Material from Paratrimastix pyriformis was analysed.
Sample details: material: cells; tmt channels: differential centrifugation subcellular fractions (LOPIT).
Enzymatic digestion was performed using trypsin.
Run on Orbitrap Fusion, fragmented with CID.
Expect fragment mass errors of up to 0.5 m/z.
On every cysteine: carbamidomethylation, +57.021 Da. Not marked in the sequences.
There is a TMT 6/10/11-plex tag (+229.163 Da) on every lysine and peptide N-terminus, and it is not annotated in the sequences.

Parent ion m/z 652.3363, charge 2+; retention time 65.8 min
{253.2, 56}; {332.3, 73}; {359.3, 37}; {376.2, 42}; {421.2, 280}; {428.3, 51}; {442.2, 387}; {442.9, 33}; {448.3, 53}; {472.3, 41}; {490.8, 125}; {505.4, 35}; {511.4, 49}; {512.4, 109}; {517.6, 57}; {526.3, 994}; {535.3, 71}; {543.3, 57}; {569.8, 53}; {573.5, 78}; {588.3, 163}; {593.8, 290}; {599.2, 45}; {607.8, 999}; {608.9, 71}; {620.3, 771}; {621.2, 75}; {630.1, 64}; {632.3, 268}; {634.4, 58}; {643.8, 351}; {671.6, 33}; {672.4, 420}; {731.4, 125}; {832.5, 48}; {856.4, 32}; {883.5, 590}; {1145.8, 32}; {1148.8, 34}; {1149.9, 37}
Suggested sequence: FASHPNPAYA
Probability: 0.99
Modified residues: only the fixed ones
Chemical formula: C58[13C]4H87N14[15N]O16
Monoisotopic mass: 1302.6560 Da
Mass error: +1.6 ppm
Matched intensity: 63%
Organism: Paratrimastix pyriformis
Order not fixed by the main ion series: F1-A2, S3-H4, P5-N6
Annotation: y2 = 253.2; y4 = 421.2; y6 = 632.3; y8 = 856.4; b2 = 448.3; b4 = 672.4; b6 = 883.5; b6 2+ = 442.2; b7 2+ = 490.8; b8 2+ = 526.3; b9 2+ = 607.8; parent-H2O 2+ = 643.8